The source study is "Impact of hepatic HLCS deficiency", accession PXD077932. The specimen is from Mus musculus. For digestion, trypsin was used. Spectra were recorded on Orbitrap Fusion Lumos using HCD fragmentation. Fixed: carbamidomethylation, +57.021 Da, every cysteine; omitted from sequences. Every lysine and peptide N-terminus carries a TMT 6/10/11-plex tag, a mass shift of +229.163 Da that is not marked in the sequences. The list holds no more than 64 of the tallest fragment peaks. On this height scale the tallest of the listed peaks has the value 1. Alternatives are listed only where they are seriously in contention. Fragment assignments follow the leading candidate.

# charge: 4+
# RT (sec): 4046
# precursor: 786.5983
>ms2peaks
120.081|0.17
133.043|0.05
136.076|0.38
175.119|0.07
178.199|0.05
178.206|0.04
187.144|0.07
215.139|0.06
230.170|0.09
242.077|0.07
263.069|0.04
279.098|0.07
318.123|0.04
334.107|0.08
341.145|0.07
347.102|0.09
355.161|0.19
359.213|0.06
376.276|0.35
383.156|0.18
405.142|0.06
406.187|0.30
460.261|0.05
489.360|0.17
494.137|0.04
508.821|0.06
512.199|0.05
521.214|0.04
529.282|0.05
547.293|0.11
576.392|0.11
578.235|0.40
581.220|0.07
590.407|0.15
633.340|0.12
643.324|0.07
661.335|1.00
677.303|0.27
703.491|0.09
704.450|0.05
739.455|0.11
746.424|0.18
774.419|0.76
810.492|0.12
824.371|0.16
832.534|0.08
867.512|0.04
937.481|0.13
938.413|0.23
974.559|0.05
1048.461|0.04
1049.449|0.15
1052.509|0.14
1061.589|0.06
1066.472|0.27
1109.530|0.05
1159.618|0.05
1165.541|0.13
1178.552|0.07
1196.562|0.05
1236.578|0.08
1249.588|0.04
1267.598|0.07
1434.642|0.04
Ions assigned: 120.081 (immonium F), 133.043 (immonium C(cam)), 136.076 (immonium Y), 175.119 (y1), 230.170 (intact tag), 263.069 (int. DM[Oxidation]), 279.098 (int. YD), 318.123 (y2-NH3), 334.107 (int. ADM[Oxidation]), 347.102 (int. CAD), 359.213 (b1), 405.142 (int. ADM[Oxidation]A), 406.187 (y3), 460.261 (b2), 494.137 (int. CADM[Oxidation]), 521.214 (y4), 529.282 (b3-H2O), 547.293 (b3), 578.235 (y5), 633.340 (a4), 643.324 (b4-H2O), 661.335 (b4), 677.303 (y6), 746.424 (a5), 774.419 (b5), 824.371 (y7), 937.481 (b6), 938.413 (y8), 1048.461 (y9-H2O), 1049.449 (y9-NH3), 1052.509 (b7), 1066.472 (y9), 1109.530 (b8), 1165.541 (y10), 1178.552 (b9-H2O), 1196.562 (b9), 1236.578 (y11), 1249.588 (b10-H2O), 1267.598 (b10), 1434.642 (y13-CH4SO)
Leading candidate: ETSNIYDGSAFCADM[Oxidation]AVQNFVGDACR (prob. 99%)
Elemental formula: C128[13C]4H200N35[15N]O47S3; Calculated mass: 3142.3633 Da; Backbone bonds with an ion: 20 of 25; Measured neutral mass: 3142.364 Da